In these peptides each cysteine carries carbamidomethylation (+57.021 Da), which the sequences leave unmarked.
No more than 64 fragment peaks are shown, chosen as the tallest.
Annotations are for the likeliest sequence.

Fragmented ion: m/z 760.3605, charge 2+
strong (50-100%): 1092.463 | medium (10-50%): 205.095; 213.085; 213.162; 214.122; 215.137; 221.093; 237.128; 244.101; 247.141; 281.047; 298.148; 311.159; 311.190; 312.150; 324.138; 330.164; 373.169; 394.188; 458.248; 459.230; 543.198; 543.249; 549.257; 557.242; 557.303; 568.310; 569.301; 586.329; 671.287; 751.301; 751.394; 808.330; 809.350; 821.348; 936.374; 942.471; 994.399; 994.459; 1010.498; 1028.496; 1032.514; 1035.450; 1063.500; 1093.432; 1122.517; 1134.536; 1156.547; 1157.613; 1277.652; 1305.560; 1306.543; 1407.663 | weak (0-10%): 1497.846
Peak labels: {"557.242": "y4+", "821.348": "y6+ +TY", "936.374": "y7+ +D", "1035.450": "y8+ +V", "1092.463": "y9+ +G", "1305.560": "y11+ +NV", "215.137": "b2+ +IT", "312.150": "b3-NH3+", "373.169": "int(GVDT)"}
Leading candidate: ITNVGVDTYYSCK
Conf.: very strong
Modifications: only the fixed ones
Chemical formula: C66H102N16O23S
Backbone bonds with an ion: 6 of 12
Neutral mass: 1518.706 Da
Order taken from the database: I1-T2, N3-V4, T8-Y9, Y10-K13

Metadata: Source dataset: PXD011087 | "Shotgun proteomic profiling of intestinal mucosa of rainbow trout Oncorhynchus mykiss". Taxon: Oncorhynchus mykiss. Experimental condition: material: posterior intestinal mucosa; treatment: Yersinia ruckeri biotype 1 (CSF007-82) bath exposure; time: 3 days post exposure; extract: FASP tryptic digest. The digesting enzyme was trypsin. Spectra were acquired on TripleTOF 5600.